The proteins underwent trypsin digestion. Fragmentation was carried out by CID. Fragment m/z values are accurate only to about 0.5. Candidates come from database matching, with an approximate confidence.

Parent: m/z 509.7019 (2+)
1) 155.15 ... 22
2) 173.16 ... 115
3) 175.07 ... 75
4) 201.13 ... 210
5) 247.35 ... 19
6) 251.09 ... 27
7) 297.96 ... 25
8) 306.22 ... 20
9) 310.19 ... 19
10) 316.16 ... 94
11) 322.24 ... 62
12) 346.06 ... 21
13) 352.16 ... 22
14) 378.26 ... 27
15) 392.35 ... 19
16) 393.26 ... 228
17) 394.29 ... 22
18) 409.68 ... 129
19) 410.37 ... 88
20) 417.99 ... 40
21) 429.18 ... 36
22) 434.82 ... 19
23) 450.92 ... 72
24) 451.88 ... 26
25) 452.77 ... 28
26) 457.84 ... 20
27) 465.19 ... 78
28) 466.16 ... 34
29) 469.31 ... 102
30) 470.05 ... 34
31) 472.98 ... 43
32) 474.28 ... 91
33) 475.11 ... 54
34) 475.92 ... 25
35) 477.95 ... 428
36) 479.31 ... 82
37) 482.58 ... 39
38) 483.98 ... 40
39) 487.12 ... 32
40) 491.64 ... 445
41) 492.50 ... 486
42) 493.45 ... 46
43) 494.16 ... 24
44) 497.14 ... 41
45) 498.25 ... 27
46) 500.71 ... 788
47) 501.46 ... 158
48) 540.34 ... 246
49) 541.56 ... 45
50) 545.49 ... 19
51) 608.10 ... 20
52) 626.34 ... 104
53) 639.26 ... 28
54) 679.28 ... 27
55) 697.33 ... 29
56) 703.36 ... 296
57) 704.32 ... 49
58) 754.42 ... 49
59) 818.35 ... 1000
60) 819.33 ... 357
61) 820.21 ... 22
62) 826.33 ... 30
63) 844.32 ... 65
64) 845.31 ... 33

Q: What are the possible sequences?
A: AEDYM[Oxidation]AM[Oxidation]R
ID confidence: firm
Other contenders: none

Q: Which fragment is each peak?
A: 173.16 (a2); 201.13 (b2); 316.16 (b3); 322.24 (y2); 352.16 (y5^2); 393.26 (y3); 394.29 (y3 iso1); 409.68 (y6^2); 474.28 (y7^2); 479.31 (b4); 500.71 (prec-H2O^2); 540.34 (y4); 626.34 (b5); 679.28 (b6-H2O); 697.33 (b6); 703.36 (y5); 704.32 (y5 iso1); 818.35 (y6); 819.33 (y6 iso1); 826.33 (b7-H2O); 844.32 (b7); 845.31 (b7 iso1)

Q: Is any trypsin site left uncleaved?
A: Missed cleavages: none.